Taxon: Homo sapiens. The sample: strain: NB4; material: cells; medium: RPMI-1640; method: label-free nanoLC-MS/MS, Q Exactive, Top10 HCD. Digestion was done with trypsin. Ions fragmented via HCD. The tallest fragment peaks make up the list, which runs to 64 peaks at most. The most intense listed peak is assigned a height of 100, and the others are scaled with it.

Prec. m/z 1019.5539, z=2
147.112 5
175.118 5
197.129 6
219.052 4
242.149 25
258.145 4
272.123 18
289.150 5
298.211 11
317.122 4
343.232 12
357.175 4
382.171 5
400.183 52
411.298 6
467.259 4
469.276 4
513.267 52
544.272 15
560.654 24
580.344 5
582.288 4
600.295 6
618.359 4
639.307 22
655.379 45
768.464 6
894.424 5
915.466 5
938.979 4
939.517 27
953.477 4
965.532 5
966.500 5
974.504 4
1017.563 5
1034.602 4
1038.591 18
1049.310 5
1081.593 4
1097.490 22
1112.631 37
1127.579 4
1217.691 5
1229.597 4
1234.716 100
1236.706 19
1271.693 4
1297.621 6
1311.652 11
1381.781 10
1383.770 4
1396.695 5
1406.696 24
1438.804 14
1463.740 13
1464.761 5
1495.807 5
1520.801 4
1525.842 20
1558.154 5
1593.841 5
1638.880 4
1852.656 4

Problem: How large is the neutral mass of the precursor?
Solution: 2037.093 Da, where the mass equals 2 times (m/z − 1.00728).

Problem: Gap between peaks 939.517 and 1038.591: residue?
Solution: The peaks are 99.074 apart, matching valine (V) with residue mass 99.068.

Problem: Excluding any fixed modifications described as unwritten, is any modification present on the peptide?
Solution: Yes, record carbamylation on the N-terminus.

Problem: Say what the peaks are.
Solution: {"1234.716": "y12+", "400.183": "b3+", "513.267": "b4+", "655.379": "y6+", "939.517": "y9+", "242.149": "internal-LQ", "639.307": "b6-H2O+", "1525.842": "y15+", "1038.591": "y10+", "272.123": "b2+", "1438.804": "y14+", "1463.740": "b14-NH3+", "343.232": "y3+", "1381.781": "y13+", "600.295": "b5+", "197.129": "internal-PV", "768.464": "y7+", "580.344": "internal-PVVGNL", "382.171": "b3-H2O+", "1217.691": "y12-NH3+", "147.112": "y1+", "258.145": "internal-LSG", "582.288": "b5-H2O+", "467.259": "internal-PVVGN"}

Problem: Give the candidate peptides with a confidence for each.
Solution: [Carbamyl]-DLQLSGFPVVGNLPSQPVK
Confidence: 99%
Other candidates: none in contention

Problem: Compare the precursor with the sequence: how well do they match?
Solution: The m/z calculates to 1019.5520, so the error is +1.8 ppm.